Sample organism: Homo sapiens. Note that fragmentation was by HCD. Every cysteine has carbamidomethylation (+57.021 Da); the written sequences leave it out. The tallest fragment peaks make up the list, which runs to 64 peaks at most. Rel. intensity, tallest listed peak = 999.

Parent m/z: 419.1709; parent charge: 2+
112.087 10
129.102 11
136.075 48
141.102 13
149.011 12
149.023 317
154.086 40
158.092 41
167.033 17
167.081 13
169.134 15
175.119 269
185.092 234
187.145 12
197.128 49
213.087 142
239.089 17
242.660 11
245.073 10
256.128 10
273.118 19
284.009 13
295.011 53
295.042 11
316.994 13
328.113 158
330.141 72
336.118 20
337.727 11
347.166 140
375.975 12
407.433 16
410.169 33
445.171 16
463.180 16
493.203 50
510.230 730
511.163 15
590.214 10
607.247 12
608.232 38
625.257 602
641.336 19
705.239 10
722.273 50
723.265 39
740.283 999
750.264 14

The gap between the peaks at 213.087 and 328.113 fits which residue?
A residue mass of 115.027, that of aspartate (D), matches the observed gap of 115.026.

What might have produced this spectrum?
PDDYDGR
Chance of being right: 0.95
Could also be: -

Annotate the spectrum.
112.087 [Imm-R-NH3], 136.075 [Imm-Y], 158.092 [y1-NH3], 175.119 [y1], 185.092 [a2], 213.087 [b2], 328.113 [b3], 330.141 [y3-NH3], 336.118 [int. YDG], 347.166 [y3], 410.169 [precursor-H2O 2+], 493.203 [y4-NH3], 510.230 [y4], 607.247 [y5-H2O], 608.232 [y5-NH3], 625.257 [y5], 722.273 [y6-H2O], 740.283 [y6]